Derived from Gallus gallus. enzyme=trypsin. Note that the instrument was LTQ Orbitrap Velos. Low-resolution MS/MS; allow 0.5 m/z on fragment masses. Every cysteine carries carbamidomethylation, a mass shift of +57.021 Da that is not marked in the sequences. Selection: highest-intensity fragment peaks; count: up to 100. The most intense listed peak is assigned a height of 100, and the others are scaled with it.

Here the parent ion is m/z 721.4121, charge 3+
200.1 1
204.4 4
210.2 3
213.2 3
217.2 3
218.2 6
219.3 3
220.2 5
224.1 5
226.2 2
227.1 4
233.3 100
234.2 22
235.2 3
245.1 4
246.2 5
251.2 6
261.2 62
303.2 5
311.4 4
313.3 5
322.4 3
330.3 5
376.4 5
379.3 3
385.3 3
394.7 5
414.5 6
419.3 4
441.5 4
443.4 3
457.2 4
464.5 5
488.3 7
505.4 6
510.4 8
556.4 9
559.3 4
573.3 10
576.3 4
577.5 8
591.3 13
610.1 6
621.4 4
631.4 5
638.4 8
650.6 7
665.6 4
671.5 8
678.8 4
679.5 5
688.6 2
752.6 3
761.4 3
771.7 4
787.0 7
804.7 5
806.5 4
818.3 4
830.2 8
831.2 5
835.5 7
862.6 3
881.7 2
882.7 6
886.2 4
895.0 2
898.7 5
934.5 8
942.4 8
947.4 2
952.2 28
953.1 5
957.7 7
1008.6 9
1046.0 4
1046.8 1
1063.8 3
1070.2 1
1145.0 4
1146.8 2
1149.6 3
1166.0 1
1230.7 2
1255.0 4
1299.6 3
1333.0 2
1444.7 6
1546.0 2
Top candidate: FLDQSLGEQVIKNLLFVAK
Match confidence: firm, 99%
Chemical formula: C101H164N24O28; Precursor mass error: -0.1 ppm; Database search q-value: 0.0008; Source protein: UTP20 small subunit processome component (UTP20, A0A8V0YC22); Species: Gallus gallus; Neutral mass: 2161.214 Da
Fragment ions: 218.2 -> y2; 464.5 -> y4; 577.5 -> y5; 804.7 -> y7; 830.2 -> y15^2+; 261.2 -> b2; 376.4 -> b3; 591.3 -> b5; 761.4 -> b7; 1230.7 -> b11; 233.3 -> a2; 573.3 -> y10^2+ or b5-H2O